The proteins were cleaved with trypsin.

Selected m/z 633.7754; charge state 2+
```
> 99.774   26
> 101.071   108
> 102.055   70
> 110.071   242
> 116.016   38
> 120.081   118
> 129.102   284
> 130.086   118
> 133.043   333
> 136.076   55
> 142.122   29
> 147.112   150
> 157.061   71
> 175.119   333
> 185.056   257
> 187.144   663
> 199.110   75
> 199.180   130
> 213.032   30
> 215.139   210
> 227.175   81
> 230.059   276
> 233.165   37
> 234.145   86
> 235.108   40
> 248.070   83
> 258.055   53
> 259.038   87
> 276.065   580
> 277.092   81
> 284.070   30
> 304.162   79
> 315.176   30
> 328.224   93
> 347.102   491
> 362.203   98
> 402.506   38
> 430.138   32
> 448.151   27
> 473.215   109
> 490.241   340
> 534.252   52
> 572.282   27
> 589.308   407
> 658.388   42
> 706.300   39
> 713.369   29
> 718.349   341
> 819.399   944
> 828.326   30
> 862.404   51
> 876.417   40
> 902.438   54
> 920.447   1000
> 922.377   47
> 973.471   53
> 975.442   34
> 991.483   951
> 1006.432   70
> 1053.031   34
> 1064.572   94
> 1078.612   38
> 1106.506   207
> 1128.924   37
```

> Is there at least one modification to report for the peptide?
Yes, carbamidomethylation on C1.

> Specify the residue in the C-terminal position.
The residue is arginine (R).

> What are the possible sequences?
C[Carbamidomethyl]DATTEVWER (very strong, 99%)

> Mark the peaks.
175.119 is y1, 304.162 is y2, 490.241 is y3, 589.308 is y4, 718.349 is y5, 819.399 is y6, 920.447 is y7, 991.483 is y8, 1106.506 is y9, 276.065 is b2, 347.102 is b3, 448.151 is b4, 473.215 is y3-NH3, 572.282 is y4-NH3, 902.438 is y7-H2O, 973.471 is y8-H2O, 258.055 is b2-H2O, 430.138 is b4-H2O, 133.043 is a1, 248.070 is a2, 102.055 is immonium E

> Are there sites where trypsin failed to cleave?
No, none.

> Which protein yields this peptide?
non-specific serine/threonine protein kinase (A0A5K4ELN3), residues 2708 to 2717 (not unique: other genes encoding it, 1).